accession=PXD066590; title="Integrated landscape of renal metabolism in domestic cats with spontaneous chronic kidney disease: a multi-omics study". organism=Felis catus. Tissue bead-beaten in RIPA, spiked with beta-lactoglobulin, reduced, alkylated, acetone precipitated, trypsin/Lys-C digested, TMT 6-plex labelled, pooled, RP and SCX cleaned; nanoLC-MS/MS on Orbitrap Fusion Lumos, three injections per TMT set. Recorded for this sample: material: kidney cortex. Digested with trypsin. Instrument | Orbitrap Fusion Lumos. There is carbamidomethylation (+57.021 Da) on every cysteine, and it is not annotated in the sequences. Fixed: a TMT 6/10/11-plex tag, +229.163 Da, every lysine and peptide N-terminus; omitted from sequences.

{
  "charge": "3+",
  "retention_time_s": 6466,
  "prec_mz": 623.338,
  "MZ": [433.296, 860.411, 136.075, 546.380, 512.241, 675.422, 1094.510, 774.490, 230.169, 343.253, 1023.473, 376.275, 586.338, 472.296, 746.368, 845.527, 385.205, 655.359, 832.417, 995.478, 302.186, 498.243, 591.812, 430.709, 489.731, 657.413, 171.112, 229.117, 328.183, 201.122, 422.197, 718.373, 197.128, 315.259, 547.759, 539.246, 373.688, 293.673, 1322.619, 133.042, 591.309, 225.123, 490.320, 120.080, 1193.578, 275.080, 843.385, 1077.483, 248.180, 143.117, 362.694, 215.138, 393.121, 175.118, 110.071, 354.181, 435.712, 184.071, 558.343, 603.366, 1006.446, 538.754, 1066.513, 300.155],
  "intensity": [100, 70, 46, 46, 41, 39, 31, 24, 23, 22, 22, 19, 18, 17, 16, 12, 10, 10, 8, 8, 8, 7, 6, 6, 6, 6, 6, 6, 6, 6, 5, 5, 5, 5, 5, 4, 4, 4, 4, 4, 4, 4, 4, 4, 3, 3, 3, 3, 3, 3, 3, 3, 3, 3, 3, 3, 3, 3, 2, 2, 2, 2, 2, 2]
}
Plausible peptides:
#1 LENCNYAVELGK 0.50
#2 IENCNYAVELGK 0.50
The sequence fits with Ile and with Leu.
Measured neutral mass: 1866.992 Da
Assigned peaks under the best match: 133.042: imm C(cam); 136.075: imm Y; 143.117: int(AV-CO); 171.112: int(AV); 201.122: int(VE-CO); 229.117: int(VE); 230.169: tag ion; 275.080: int(NC); 300.155: int(AVE); 315.259: a1; 343.253: b1; 376.275: y1; 433.296: y2; 472.296: b2; 546.380: y3; 558.343: a3; 586.338: b3; 657.413: y4-H2O; 675.422: y4; 718.373: a4; 746.368: b4; 774.490: y5; 832.417: a5; 843.385: b5-NH3; 845.527: y6; 860.411: b5; 995.478: a6; 1006.446: b6-NH3; 1023.473: b6; 1066.513: a7; 1077.483: b7-NH3; 1094.510: b7; 1193.578: b8; 1322.619: b9